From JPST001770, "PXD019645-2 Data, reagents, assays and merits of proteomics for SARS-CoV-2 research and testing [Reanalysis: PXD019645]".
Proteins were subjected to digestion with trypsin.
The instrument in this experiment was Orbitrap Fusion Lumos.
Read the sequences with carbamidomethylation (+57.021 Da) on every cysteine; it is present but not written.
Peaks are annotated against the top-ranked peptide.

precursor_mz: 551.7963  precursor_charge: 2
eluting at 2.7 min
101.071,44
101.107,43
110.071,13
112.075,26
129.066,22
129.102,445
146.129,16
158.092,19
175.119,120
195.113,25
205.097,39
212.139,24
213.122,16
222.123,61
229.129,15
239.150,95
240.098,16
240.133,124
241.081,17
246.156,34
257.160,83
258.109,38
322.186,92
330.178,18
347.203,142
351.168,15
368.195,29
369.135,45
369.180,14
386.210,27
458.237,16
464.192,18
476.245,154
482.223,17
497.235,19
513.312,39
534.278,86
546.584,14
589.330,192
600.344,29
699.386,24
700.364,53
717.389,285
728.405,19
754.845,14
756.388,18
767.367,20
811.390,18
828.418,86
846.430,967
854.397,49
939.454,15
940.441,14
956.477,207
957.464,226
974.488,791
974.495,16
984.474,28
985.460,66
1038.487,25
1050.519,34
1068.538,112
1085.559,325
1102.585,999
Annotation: 101.071 is Imm-Q, 101.107 is a1, 158.092 is y1-17, 175.119 is y1, 229.129 is y2-17, 239.150 is b2-18, 240.098 is int. QE-18, 240.133 is b2-17, 246.156 is y2, 257.160 is b2, 258.109 is int. QE, 330.178 is y3-17, 347.203 is y3, 368.195 is b3-18, 369.180 is b3-17, 458.237 is y4-18, 476.245 is y4, 497.235 is b4-17, 589.330 is y5, 700.364 is y6-17, 717.389 is y6, 756.388 is b6, 828.418 is y7-18, 846.430 is y7, 956.477 is y8-18, 957.464 is y8-17, 974.488 is y8, 1102.585 is parent
Best hit: KQEQLETAR (99%)
PTMs: none
Formula: C45H79N15O17
Precursor error: +0.2 ppm
Share of listed intensity explained: 72%
Cleavages seen: 8 of 8
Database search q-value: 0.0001
Observed mass: 1101.578 Da
Residues the ladder does not order: none